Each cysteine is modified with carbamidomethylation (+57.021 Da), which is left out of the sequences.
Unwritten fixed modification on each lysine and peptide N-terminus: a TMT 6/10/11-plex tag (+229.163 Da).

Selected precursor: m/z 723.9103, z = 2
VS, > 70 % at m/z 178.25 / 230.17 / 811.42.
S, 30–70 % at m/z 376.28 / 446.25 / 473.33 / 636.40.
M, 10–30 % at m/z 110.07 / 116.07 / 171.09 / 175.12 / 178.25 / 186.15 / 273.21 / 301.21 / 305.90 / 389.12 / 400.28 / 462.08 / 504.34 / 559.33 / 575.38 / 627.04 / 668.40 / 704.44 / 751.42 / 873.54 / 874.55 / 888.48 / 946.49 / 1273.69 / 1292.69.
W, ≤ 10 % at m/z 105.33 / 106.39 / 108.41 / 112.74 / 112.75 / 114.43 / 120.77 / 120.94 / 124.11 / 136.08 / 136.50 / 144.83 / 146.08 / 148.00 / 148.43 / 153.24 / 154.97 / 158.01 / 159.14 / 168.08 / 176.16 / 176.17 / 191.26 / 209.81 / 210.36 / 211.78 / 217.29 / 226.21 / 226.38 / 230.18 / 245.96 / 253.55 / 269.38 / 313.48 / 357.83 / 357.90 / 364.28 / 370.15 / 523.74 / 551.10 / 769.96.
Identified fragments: {"y1+": 376.28, "y2+": 473.33, "y3+": 636.40, "y4+": 751.42, "y5+": 888.48, "b2+": 446.25, "b3+": 559.33, "b5+": 811.42, "Imm-H": 110.07, "Imm-Y": 136.08, "whole tag": 230.17}
Leading candidate: TDLHDYPK
Reliability: very high
Modifications: only the fixed ones
Chemical formula: C60[13C]8H105N13[15N]2O19
Error: +9.7 ppm
Protein match: AAA+ ATPase domain-containing protein (Dhaf_3284, B8G2F2)
Position in protein: 296-303
Species: Desulfitobacterium hafniense
Observed mass: 1445.806 Da

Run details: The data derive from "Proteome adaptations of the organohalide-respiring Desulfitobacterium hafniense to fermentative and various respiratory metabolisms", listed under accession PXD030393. The sample was obtained from Desulfitobacterium hafniense DCB-2. Sample details: strain: DCB-2; material: cells; extract: OFF-Gel peptide fraction; fraction: 05. Enzyme used for proteolysis: trypsin. The mass spectrometer used was Orbitrap Fusion Lumos, with HCD as the fragmentation method.